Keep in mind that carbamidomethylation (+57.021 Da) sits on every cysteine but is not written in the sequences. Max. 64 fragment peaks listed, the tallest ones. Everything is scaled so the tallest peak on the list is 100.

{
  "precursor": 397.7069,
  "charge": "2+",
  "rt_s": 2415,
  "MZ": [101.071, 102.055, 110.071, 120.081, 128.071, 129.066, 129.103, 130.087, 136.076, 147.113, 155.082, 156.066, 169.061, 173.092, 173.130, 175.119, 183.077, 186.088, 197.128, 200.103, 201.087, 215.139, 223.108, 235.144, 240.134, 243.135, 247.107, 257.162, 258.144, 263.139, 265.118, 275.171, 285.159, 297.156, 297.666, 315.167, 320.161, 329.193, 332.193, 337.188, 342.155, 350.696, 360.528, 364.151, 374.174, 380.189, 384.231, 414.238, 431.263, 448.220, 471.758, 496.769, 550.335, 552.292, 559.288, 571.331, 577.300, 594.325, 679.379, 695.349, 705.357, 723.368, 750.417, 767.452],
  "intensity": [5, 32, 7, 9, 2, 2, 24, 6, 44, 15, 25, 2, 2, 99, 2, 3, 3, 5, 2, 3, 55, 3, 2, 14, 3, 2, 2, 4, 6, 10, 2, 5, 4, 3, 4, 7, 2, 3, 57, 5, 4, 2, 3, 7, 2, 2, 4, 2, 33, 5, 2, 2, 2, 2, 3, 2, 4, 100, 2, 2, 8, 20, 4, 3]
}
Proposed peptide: AEYVGQK
Confidence in the match: secure
Precursor error: +2.8 ppm; Matched intensity: 82%; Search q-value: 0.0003; Precursor neutral mass: 793.399 Da
Fragment assignments: y5 = 594.325, a2 = 173.092, y3 = 332.193, b2 = 201.087, Y immonium = 136.076, y4 = 431.263, E immonium = 102.055, y1-H2O = 129.103, y6 = 723.368, y1 = 147.113, internal YV-CO = 235.144, internal YV = 263.139, y6-H2O = 705.357, b3 = 364.151, y3-NH3 = 315.167, y1-NH3 = 130.087, y2-NH3 = 258.144, internal YVGQ = 448.220, internal GQ = 186.088, Q immonium = 101.071, y2 = 275.171, y2-H2O = 257.162, y5-NH3 = 577.300, y5^2+ = 297.666, b2-H2O = 183.077, internal YVG = 320.161, y4-NH3 = 414.238

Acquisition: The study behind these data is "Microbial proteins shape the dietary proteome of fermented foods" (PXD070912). Experimental condition: material: tempeh; extract: SDS lysate, S-Trap tryptic peptides. Digestion protease: trypsin. The instrument was Orbitrap Exploris 480, and the fragmentation method was HCD.